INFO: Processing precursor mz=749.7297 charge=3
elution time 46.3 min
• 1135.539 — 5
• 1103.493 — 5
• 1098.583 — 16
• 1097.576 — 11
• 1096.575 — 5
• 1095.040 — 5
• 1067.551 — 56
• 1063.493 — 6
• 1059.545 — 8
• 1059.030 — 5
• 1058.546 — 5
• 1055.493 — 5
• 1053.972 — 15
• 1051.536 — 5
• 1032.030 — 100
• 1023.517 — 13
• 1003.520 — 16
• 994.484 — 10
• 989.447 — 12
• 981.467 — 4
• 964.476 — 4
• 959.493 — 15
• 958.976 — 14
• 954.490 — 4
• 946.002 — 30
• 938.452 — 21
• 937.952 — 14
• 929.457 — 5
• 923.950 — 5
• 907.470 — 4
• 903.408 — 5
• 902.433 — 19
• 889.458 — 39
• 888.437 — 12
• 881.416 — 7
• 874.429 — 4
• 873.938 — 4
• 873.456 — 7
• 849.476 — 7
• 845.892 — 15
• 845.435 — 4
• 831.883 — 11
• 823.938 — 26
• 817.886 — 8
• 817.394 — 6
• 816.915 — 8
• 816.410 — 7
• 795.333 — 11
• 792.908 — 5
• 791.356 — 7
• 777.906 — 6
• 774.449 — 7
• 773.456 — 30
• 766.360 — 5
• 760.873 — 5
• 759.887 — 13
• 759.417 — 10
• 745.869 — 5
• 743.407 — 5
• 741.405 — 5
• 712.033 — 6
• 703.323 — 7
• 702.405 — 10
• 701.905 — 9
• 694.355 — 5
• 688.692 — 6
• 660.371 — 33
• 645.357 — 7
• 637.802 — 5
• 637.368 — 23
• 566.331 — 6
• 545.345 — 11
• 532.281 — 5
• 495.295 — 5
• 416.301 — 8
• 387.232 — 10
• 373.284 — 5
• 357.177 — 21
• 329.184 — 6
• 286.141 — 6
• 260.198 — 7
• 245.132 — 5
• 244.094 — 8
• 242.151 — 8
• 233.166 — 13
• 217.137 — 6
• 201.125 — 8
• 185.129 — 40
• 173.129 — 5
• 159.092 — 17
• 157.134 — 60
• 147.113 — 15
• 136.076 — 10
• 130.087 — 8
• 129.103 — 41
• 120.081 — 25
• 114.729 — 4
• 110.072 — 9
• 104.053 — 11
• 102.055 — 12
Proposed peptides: {"LAGDLMEDLFRHSFNQLIK": "almost certain"}
Elemental formula: C101H159N27O29S
Monoisotopic mass: 2246.1518 Da
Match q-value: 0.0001
Protein's organism: Methanococcus maripaludis
Measured neutral mass: 2246.167 Da
Residues whose order the peaks leave open: F10-H12, S13-Q16
Fragment assignments: Imm-E at 102.055 | Imm-M at 104.053 | Imm-H at 110.072 | Imm-F at 120.081 | y1-H2O at 129.103 | y1-NH3 at 130.087 | y1 at 147.113 | a2 at 157.134 | b2 at 185.129 | LM-CO internal at 217.137 | b3 at 242.151 | AGD internal at 244.094 | LM internal at 245.132 | y2 at 260.198 | GDL internal at 286.141 | a4 at 329.184 | b4 at 357.177 | y3 at 373.284 | y10²⁺ at 645.357 | y11²⁺ at 701.905 | y11²⁺+i at 702.405 | y18³⁺ at 712.033 | y12²⁺ at 759.417 | y13²⁺ at 823.938 | y7 at 849.476 | y14²⁺ at 889.458 | b16²⁺ at 937.952 | b16²⁺+i at 938.452 | y15²⁺ at 946.002 | b17²⁺ at 994.484 | y16²⁺ at 1003.520 | y17-NH3²⁺ at 1023.517 | y17²⁺ at 1032.030 | y18-H2O²⁺ at 1058.546 | y18-NH3²⁺ at 1059.030 | y18²⁺ at 1067.551

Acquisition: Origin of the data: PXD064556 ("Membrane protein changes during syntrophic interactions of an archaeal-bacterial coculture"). The study covers Nitratidesulfovibrio vulgaris str. Hildenborough and Methanococcus maripaludis S2. Proteins were subjected to digestion with trypsin. Fragmentation: HCD; instrument: Orbitrap Exploris 480.